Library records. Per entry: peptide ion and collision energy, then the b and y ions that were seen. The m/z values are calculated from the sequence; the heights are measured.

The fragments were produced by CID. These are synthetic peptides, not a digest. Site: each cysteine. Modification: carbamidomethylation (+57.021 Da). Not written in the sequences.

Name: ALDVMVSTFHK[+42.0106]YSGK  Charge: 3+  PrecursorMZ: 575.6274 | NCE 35
185.1284(4) [b2]
300.1554(5) [b3]
399.2238(3) [b4]
505.2587(2) [y8++]
530.2643(2) [b5]
548.7747(3) [y9++]
598.3090(5) [y10++]
629.3327(1) [b6]
663.8292(12) [y11++]
713.3634(13) [y12++]
770.8768(100) [y13++]
827.4189(2) [y14++]

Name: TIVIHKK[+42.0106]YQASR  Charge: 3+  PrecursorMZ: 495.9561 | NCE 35
215.1390(8) [b2]
314.2074(3) [b3]
333.1881(2) [y3]
431.7791(2) [b7++]
461.2467(7) [y4]
530.2883(13) [y8++]
564.3504(1) [b5]
586.8304(14) [y9++]
624.3100(2) [y5]
636.3646(100) [y10++]
692.4454(2) [b6]
794.4155(2) [y6]
922.5105(2) [y7]

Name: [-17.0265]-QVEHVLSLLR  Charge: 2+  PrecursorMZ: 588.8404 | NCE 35
175.1190(3) [y1]
288.2030(5) [y2]
401.2871(10) [y3]
419.2689(30) [y7++]
477.2092(60) [b4]
483.7902(3) [y8++]
488.3191(49) [y4]
576.2776(42) [b5]
601.4032(100) [y5]
689.3617(22) [b6]
700.4716(53) [y6]
776.3937(3) [b7]
837.5305(6) [y7]
889.4778(1) [b8]
1002.5618(5) [b9]